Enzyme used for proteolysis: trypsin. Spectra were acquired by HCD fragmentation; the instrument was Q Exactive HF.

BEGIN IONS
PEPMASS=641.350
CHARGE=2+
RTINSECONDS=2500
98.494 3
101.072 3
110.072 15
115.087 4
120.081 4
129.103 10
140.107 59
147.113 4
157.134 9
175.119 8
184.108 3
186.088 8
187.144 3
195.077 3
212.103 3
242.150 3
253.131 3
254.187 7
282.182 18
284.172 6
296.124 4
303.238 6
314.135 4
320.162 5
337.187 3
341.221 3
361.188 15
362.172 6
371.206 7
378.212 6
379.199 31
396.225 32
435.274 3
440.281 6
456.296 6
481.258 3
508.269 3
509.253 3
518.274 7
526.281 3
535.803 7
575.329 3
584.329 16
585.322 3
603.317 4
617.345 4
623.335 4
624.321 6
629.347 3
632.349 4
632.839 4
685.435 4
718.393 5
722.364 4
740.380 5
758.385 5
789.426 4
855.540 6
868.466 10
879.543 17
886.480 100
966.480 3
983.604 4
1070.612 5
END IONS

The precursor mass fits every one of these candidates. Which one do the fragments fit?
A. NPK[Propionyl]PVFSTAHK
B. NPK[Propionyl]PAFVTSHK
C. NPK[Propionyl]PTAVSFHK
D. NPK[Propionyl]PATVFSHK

The answer is NPK[Propionyl]PATVFSHK, option D. b and y ions matched in the spectrum: 9 for A, 11 for B, 11 for C and 13 for D.

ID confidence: 0.90
Fragment matches: 886.480 [y8]; 396.225 [b3]; 379.199 [b3-NH3]; 282.182 [PK[Propionyl] internal]; 584.329 [y10^2+]; 110.072 [imm H]; 129.103 [y1-H2O]; 868.466 [y8-H2O]; 254.187 [PK[Propionyl]-CO internal]; 535.803 [y9^2+]; 518.274 [y4]; 371.206 [y3]; 284.172 [y2]; 378.212 [b3-H2O]; 1070.612 [y9]; 718.393 [y6]; 632.839 [p-NH3^2+]; 603.317 [PATVFS internal]; 617.345 [y5]; 789.426 [y7]; 120.081 [imm F]; 147.113 [y1]; 632.349 [p-H2O^2+]; 184.108 [a2]; 195.077 [b2-NH3]; 575.329 [y10-H2O^2+]; 212.103 [b2]